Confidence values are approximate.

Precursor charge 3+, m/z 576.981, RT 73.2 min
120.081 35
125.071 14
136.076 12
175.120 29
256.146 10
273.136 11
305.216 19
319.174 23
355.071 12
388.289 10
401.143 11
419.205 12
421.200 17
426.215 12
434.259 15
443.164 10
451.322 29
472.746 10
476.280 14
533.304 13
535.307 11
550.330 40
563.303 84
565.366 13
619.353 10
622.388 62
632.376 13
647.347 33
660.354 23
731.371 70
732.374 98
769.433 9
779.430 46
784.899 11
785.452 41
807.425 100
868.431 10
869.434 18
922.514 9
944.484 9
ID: [TMTpro]-EEPFHYGNK[TMTpro] [almost certain]
Mods: a TMTpro tag on the N-terminus and a TMTpro tag on K9
Molecular formula: C67[13C]14H119N15[15N]4O22
Intensity explained: 50%
Cleavages seen: 8 of 8
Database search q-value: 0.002
Precursor neutral mass: 1727.921 Da
Order taken from the database: none
Fragment annotation:
| m/z | ion |
|---|---|
| 120.081 | Imm-F |
| 136.076 | Imm-Y |
| 305.216 | intact tag |
| 434.259 | b1+ |
| 451.322 | y1+ |
| 472.746 | b5++ |
| 535.307 | a2+ |
| 563.303 | b2+ |
| 565.366 | y2+ |
| 622.388 | y3+ |
| 660.354 | b3+ |
| 779.430 | a4+ |
| 785.452 | y4+ |
| 807.425 | b4+ |
| 922.514 | y5+ |
| 944.484 | b5+ |

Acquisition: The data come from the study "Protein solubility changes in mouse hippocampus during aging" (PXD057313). Organism(s): Mus musculus. Sample details: run type: fraction series; material: hippocampus; fraction: 40. The enzyme used for digestion was trypsin. Instrument and fragmentation method: Orbitrap Exploris 480, HCD.